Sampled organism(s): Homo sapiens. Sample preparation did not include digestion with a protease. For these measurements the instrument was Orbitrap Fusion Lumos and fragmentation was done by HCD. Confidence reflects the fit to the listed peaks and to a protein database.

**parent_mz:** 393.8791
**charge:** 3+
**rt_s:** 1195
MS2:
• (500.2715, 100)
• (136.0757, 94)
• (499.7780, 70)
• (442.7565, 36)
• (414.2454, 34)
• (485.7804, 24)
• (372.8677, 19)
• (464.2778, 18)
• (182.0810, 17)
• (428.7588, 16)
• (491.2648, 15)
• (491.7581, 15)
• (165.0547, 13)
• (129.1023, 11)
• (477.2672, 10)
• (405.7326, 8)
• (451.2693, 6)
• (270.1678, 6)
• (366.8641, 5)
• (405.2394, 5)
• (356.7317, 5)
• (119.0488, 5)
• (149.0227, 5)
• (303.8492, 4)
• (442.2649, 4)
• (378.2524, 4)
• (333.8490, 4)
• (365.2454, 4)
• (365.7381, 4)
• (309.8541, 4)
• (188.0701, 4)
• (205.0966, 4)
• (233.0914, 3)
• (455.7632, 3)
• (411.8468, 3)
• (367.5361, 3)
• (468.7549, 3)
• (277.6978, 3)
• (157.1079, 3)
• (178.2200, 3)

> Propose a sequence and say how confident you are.
RIKRTGDGNY, 99%

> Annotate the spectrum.
- 182.0810: y1
- 277.6978: b4^2+
- 356.7317: b6^2+
- 414.2454: b7^2+
- 442.7565: b8^2+
- 499.7780: b9^2+
- 405.2394: b7-18^2+
- 405.7326: b7-17^2+
- 491.2648: b9-17^2+
- 136.0757: imm. Y

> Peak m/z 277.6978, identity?
m/z 277.6978 is identified as b4^2+, representing the first 4 residues (RIKR), charge 2+.

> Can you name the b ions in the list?
b4, b6, b7, b8 and b9.

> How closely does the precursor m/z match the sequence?
The error is -0.1 ppm, given a calculated m/z of 393.8791.

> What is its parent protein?
Stearoyl-CoA desaturase (SCD, O00767), residues 347 to 356.